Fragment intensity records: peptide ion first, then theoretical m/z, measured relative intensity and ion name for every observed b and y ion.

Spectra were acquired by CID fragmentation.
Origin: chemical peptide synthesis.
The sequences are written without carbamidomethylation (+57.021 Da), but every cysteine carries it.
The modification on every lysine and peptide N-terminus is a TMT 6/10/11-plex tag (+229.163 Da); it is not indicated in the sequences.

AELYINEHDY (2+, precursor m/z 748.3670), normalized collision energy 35
430.250 3 b2
434.167 9 y3
543.334 5 b3
563.210 2 y4
600.317 23 b8^2+
657.830 100 b9^2+
677.253 6 y5
706.397 13 b4
790.337 2 y6
819.481 17 b5
933.524 12 b6
953.400 2 y7
1062.567 36 b7
1066.484 2 y8

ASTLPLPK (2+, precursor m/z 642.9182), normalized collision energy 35
301.207 7 b1
376.276 5 y1
388.239 8 b2
473.328 100 y2
489.287 35 b3
586.413 5 y3
602.371 70 b4
683.465 96 y4
699.424 7 b5
796.549 13 y5
812.508 41 b6
897.597 8 y6
984.629 13 y7

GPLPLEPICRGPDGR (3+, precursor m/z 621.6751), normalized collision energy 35
232.140 25 y2
287.192 1 b1
497.328 8 b3
501.242 3 y5
514.259 20 y9^2+
594.381 1 b4
681.892 4 b10^2+
683.848 2 y12^2+
707.465 3 b5
710.403 1 b11^2+
788.917 2 y14^2+
816.443 63 b13^2+
817.373 100 y7
836.508 19 b6
844.953 2 b14^2+

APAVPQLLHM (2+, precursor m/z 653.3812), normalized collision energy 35
287.117 32 y2
301.207 10 b1
400.201 8 y3
469.297 6 b3
513.285 6 y4
568.366 71 b4
578.856 51 b9^2+
738.397 24 y6
793.477 20 b6
837.465 1 y7
906.561 28 b7
1005.555 17 y9
1019.645 100 b8

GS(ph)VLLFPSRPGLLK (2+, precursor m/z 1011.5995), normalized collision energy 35
376.276 31 y1
454.190 5 b2
489.360 9 y2
500.329 2 y7^2+
548.856 1 y8^2+
553.258 4 b3
602.444 3 y3
622.390 6 y9^2+
633.844 2 b9^2+
659.465 4 y4
666.343 15 b4
678.932 9 y10^2+
682.370 8 b10^2+
710.881 4 b11^2+
735.474 9 y11^2+
756.518 24 y5
767.423 6 b12^2+
779.427 28 b5
785.008 15 y12^2+
823.965 32 b13^2+
868.507 15 y13^2+
912.619 14 y6
926.495 69 b6
999.651 12 y7
1023.548 3 b7
1096.704 100 y8
1110.580 3 b8
1243.772 59 y9
1266.681 11 b9
1356.856 22 y10
1420.755 4 b11
1469.941 13 y11
1533.839 3 b12
1569.009 13 y12
1646.923 7 b13
1736.007 1 y13

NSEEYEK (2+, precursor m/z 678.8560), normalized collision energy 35
344.213 40 b1
376.276 100 y1
399.216 2 y4^2+
431.245 26 b2
463.737 4 y5^2+
505.318 43 y2
507.253 3 y6^2+
560.288 87 b3
668.382 78 y3
689.330 74 b4
797.424 85 y4
852.394 39 b5
926.467 35 y5
981.436 81 b6
1013.499 67 y6

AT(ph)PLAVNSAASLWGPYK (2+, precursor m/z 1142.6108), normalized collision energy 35
376.276 24 y1
482.221 29 b2
539.339 2 y2
579.274 3 b3
611.345 1 y9^2+
636.392 21 y3
692.358 14 b4
693.413 55 y4
711.883 5 y11^2+
761.417 3 y12^2+
763.395 18 b5
853.477 4 y14^2+
862.464 17 b6
879.493 40 y5
902.004 9 y15^2+
976.507 13 b7
992.577 16 y6
1063.539 16 b8
1079.609 56 y7
1150.646 8 y8
1205.613 12 b10
1221.683 9 y9
1292.645 2 b11
1308.715 15 y10
1405.729 8 b12
1422.758 21 y11
1521.826 20 y12
1591.808 14 b13
1592.863 20 y13
1648.830 5 b14
1705.948 2 y14
1803.000 100 y15
1908.946 5 b16

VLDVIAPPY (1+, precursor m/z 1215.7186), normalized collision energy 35
442.323 1 b2
557.350 20 b3
656.418 18 b4
769.502 37 b5
840.539 100 b6
937.592 4 b7

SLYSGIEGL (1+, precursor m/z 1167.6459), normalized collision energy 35
430.286 10 b2
575.304 1 y6
593.350 26 b3
680.382 20 b4
737.403 44 b5
738.367 2 y7
850.487 63 b6
851.451 3 y8
979.530 100 b7
1036.551 33 b8